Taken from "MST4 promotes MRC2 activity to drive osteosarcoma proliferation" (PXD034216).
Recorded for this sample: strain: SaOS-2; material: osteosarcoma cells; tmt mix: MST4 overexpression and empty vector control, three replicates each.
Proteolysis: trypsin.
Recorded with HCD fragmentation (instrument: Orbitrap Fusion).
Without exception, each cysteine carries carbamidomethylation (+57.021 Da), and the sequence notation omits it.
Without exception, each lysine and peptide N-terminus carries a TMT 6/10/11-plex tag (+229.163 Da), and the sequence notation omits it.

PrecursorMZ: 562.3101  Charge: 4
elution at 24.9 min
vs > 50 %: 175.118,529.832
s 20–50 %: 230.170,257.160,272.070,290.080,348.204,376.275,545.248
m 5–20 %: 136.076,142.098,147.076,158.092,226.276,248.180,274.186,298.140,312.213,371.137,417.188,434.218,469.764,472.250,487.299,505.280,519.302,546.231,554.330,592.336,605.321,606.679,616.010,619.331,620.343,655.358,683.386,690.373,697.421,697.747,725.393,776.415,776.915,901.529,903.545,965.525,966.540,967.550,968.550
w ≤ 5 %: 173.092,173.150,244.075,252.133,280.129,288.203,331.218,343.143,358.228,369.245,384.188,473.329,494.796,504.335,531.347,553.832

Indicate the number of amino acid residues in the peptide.
19 residues.

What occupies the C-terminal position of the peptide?
Arginine, symbol R.

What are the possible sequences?
RPPDTAAVAEQRPGVAPER (0.99)

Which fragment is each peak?
175.118 = y_1, 472.250 = y_4, 725.393 = y_7, 505.280 = y_9^2+, 605.321 = y_11^2+, 690.373 = y_13^2+, 776.415 = y_15^2+, 348.204 = b_4^2+, 469.764 = b_7^2+, 519.302 = b_8^2+, 619.331 = b_10^2+, 592.336 = b_15^3+, 616.010 = b_16^3+, 158.092 = y_1-NH3, 384.188 = y_3-NH3, 280.129 = int APE-H2O, 298.140 = int APE, 230.170 = whole tag, 776.915 = y_15^2+ M+1

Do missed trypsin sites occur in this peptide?
No missed sites.

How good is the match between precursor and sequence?
The theoretical m/z is 562.3105, which gives an error of -0.8 ppm.